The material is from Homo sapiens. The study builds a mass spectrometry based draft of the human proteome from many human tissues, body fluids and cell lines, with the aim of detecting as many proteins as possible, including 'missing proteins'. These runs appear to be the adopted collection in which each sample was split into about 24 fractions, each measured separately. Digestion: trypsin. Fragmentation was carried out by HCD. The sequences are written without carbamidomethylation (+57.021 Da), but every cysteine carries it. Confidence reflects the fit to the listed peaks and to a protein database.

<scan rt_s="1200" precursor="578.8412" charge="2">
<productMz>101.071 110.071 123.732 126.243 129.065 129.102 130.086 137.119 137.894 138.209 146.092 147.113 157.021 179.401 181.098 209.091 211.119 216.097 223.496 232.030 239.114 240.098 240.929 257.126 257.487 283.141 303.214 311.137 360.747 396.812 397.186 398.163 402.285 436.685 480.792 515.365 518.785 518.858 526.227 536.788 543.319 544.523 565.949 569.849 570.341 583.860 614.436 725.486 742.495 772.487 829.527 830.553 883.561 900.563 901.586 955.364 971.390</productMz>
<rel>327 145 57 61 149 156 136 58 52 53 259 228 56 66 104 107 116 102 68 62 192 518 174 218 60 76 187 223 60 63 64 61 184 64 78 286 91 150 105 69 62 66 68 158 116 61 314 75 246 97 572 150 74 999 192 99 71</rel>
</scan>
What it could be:
* QQASQVLVRK 99%
Modifications: none | Theoretical neutral mass: 1155.6724 Da | Error: -3.9 ppm | Organism: Homo sapiens | Neutral mass: 1155.668 Da
Fragment assignments: 147.113: y1 | 303.214: y2 | 402.285: y3 | 515.365: y4 | 614.436: y5 | 742.495: y6 | 829.527: y7 | 900.563: y8 | 257.126: b2 | 129.102: y1-H2O | 130.086: y1-NH3 | 239.114: b2-H2O | 240.098: b2-NH3 | 311.137: b3-NH3 | 397.186: b4-H2O | 398.163: b4-NH3 | 526.227: b5-NH3 | 101.071: a1 | 216.097: internal-SQ